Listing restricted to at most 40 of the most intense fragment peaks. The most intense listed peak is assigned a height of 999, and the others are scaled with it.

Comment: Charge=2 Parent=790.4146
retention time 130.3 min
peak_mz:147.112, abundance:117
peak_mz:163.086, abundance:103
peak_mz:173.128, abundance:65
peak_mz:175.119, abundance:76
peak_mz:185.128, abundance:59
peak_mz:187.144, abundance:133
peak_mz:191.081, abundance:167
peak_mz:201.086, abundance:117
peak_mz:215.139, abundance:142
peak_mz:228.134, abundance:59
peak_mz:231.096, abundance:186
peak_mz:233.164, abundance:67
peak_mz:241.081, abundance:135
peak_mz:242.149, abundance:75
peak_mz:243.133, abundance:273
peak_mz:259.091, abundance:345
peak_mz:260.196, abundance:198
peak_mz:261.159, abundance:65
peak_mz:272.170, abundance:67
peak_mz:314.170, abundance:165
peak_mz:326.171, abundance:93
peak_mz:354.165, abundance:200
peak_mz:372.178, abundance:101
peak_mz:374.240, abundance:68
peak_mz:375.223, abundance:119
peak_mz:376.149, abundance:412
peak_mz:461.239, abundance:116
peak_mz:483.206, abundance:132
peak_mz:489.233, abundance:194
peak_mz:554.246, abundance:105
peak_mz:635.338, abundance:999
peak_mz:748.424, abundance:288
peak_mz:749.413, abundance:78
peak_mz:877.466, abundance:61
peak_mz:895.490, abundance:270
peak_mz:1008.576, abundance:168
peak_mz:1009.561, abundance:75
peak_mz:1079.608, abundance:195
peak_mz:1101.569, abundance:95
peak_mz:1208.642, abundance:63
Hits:
1) EELEALFLPYDLK, 0.99
Modifications: none; Calculated mass: 1578.8181 Da; Error: -2.2 ppm; Backbone bonds with an ion: 10 of 12; Order not shown by the fragments: P9-Y10
Explained peaks: 147.112 (y1); 185.128 (internal AL); 201.086 (internal EA); 215.139 (internal EL-CO); 231.096 (a2); 233.164 (internal LF-CO); 241.081 (b2-H2O); 243.133 (internal EL); 259.091 (b2); 260.196 (y2); 261.159 (internal LF); 314.170 (internal LEA); 354.165 (b3-H2O); 372.178 (b3); 374.240 (internal LFL); 375.223 (y3); 376.149 (internal PYD); 461.239 (internal EALF); 483.206 (b4-H2O); 489.233 (internal LPYD); 554.246 (b5-H2O); 635.338 (y5); 748.424 (y6); 895.490 (y7); 1008.576 (y8); 1079.608 (y9); 1208.642 (y10)

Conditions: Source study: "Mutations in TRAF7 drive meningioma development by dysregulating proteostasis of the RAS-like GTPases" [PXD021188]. Organism(s): Homo sapiens. Sample details: material: primary meningeal cells; extract: tryptic digest, total proteome. Proteins were cut into peptides with trypsin. Instrument = Q Exactive HF.